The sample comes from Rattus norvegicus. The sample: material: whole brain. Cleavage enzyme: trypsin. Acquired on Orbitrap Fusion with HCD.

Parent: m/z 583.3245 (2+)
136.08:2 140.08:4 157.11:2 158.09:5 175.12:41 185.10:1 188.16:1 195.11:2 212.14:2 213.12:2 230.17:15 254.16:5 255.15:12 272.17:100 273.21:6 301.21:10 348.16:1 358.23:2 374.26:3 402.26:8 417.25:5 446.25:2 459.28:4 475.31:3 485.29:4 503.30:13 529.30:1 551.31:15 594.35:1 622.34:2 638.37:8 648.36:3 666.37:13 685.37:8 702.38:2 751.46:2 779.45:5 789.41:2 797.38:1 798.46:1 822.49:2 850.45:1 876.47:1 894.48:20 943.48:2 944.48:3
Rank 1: [TMT6plex]-ATTYIDPR (99%)
PTMs: a TMT 6/10/11-plex tag on the N-terminus | Chemical formula: C49[13C]4H85N12[15N]O16 | Calculated mass: 1164.6342 Da | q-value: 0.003 | Protein: E3 ubiquitin-protein ligase (Itch, A0A0G2K9T1) | Location: 464-471 | Observed mass: 1164.634 Da | Order taken from the database: none
Fragment ions: 272.17 = y2; 175.12 = y1; 894.48 = b6; 230.17 = tag ion; 666.37 = b4; 503.30 = b3; 255.15 = y2-NH3; 301.21 = b1; 402.26 = b2; 638.37 = a4; 273.21 = a1; 779.45 = b5; 158.09 = y1-NH3; 254.16 = y2-H2O; 485.29 = b3-H2O; 475.31 = a3; 374.26 = a2; 648.36 = b4-H2O; 751.46 = a5; 136.08 = imm. Y; 157.11 = y1-H2O; 876.47 = b6-H2O